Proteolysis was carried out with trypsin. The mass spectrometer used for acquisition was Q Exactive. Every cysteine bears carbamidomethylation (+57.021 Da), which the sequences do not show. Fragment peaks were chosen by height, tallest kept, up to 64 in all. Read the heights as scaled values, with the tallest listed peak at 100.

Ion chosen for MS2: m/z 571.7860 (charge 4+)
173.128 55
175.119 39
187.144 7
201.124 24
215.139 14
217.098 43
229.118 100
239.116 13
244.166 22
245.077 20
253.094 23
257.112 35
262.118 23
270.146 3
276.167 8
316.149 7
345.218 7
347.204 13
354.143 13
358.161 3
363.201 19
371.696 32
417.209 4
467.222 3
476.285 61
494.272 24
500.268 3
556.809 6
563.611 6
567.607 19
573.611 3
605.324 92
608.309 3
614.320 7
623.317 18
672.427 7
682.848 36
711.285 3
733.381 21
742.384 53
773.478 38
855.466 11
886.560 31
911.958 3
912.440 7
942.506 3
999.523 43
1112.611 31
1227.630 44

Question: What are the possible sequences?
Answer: FNSLDELTHDLGSLHELSTR (0.99)

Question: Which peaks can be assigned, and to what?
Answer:
m/z 173.128: internal SL-28
m/z 175.119: y_1
m/z 187.144: internal LT-28
m/z 201.124: internal SL
m/z 215.139: internal LT
m/z 229.118: internal LD
m/z 239.116: internal TH
m/z 245.077: internal DE
m/z 253.094: internal HD
m/z 262.118: b_2
m/z 276.167: y_2
m/z 316.149: internal SLD
m/z 354.143: internal THD
m/z 358.161: internal LDE
m/z 363.201: y_3
m/z 371.696: y_6^2+
m/z 467.222: internal LTHD
m/z 476.285: y_4
m/z 500.268: y_9^2+
m/z 556.809: y_10^2+
m/z 605.324: y_5
m/z 608.309: y_16^3+
m/z 614.320: y_11^2+
m/z 682.848: y_12^2+
m/z 733.381: y_13^2+
m/z 742.384: y_6
m/z 855.466: y_7
m/z 911.958: y_16^2+
m/z 942.506: y_8
m/z 999.523: y_9
m/z 1112.611: y_10
m/z 1227.630: y_11

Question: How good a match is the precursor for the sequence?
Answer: Since the calculated m/z is 571.7856, the error works out to +0.8 ppm.

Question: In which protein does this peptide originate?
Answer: Tetratricopeptide repeat (TPR)-like superfamily protein (TRAPPC12, O65669), residues 81 to 100 (shared; other genes: 5).